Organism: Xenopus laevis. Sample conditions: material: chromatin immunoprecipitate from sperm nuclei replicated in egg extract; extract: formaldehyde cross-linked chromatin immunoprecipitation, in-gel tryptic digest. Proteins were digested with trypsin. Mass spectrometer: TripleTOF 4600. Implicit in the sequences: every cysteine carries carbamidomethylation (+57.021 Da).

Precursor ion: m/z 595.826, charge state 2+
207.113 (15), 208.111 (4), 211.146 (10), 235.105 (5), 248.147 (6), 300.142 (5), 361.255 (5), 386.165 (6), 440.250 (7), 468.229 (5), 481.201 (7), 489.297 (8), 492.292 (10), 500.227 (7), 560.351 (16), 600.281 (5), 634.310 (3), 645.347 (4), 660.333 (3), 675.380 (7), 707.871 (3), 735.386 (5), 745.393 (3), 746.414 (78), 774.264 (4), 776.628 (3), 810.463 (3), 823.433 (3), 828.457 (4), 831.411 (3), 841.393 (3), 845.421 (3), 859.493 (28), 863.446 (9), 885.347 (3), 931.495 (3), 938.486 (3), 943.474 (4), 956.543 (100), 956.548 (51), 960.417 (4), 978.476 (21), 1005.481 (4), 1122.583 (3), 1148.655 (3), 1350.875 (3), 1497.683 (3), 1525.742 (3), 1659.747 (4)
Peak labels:
489.297,y_4
560.351,y_5
675.380,y_6
746.414,y_7
859.493,y_8
956.543,y_9
235.105,b_2
943.474,b_9
207.113,a_2
211.146,int PL
386.165,int ADAQ
Possible identities:
#1 AYPLADAQLTK | almost certain, 99%
PTMs: none; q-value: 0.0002; Neutral mass: 1189.637 Da